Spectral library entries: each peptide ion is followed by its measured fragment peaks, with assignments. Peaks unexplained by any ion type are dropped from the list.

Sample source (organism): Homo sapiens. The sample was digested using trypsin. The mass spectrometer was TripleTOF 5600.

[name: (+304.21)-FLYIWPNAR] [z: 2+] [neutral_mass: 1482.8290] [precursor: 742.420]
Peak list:
Mz: 175.117 y: 15 ann: y1;
Mz: 452.276 y: 40 ann: b1;
Mz: 457.257 y: 11 ann: y4;
Mz: 565.364 y: 21 ann: b2;
Mz: 643.341 y: 10 ann: y5;
Mz: 728.432 y: 21 ann: b3;
Mz: 841.508 y: 8 ann: b4;
Mz: 919.474 y: 20 ann: y7;
Mz: 1483.825 y: 100 ann: precursor
Est. probability: 99%

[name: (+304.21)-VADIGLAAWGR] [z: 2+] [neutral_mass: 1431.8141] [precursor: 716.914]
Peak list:
Mz: 112.088 y: 3 ann: immonium R-NH3;
Mz: 175.119 y: 4 ann: y1;
Mz: 286.141 y: 2 ann: internal DIG;
Mz: 305.211 y: 5 ann: tag ion;
Mz: 376.282 y: 4 ann: a1;
Mz: 404.281 y: 18 ann: b1;
Mz: 475.325 y: 3 ann: b2;
Mz: 590.338 y: 9 ann: b3;
Mz: 673.380 y: 2 ann: y6;
Mz: 685.413 y: 7 ann: b4-H2O;
Mz: 730.405 y: 6 ann: y7;
Mz: 843.493 y: 18 ann: y8;
Mz: 958.495 y: 4 ann: y9;
Mz: 1029.542 y: 24 ann: y10;
Mz: 1432.823 y: 100 ann: precursor
Est. probability: 99%